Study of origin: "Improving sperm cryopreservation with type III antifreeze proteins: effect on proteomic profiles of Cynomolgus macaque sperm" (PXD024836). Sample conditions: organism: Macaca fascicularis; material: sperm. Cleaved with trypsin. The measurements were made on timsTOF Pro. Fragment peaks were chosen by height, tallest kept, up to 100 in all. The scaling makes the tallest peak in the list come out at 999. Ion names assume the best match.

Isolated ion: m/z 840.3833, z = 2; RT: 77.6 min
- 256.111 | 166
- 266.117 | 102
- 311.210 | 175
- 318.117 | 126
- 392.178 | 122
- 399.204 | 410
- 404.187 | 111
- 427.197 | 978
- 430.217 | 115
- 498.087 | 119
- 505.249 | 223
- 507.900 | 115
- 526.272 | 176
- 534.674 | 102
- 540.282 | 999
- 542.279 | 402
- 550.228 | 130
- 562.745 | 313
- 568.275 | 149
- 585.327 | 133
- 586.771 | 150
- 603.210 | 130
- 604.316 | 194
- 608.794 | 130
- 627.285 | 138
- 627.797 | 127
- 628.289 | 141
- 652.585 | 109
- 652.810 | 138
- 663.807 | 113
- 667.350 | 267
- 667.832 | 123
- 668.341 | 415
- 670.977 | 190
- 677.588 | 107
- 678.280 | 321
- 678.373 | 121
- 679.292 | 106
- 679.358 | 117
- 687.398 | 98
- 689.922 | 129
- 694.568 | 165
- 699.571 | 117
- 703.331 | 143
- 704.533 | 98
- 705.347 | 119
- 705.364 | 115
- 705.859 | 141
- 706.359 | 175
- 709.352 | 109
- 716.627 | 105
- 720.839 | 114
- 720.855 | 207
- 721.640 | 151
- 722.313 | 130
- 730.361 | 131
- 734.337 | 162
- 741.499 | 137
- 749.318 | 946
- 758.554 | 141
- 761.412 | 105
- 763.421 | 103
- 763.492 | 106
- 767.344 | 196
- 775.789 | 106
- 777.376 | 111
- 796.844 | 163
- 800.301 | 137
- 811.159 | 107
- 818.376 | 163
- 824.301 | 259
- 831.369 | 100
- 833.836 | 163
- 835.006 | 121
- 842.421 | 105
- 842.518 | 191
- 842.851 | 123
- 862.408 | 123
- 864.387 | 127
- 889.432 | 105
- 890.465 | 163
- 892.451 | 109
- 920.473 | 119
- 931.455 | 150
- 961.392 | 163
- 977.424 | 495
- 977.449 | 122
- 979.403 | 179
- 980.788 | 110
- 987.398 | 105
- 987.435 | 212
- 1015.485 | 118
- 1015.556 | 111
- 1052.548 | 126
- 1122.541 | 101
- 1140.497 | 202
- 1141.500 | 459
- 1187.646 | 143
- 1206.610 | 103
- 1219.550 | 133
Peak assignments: 540.282 [b5] | 427.197 [b4] | 749.318 [y6] | 977.424 [y8] | 399.204 [a4] | 678.280 [y5] | 1140.497 [y9] | 818.376 [b7] | 931.455 [b8] | 703.331 [b6] | 627.285 [y10^2] | 550.228 [y4] | 862.408 [y7] | 392.178 [LYD internal] | 831.369 [precursor-H2O^2]
Top hit: C[Pyro-carbamidomethyl]AVILYDIAQC[Carbamidomethyl]ENK
Probability correct: 65%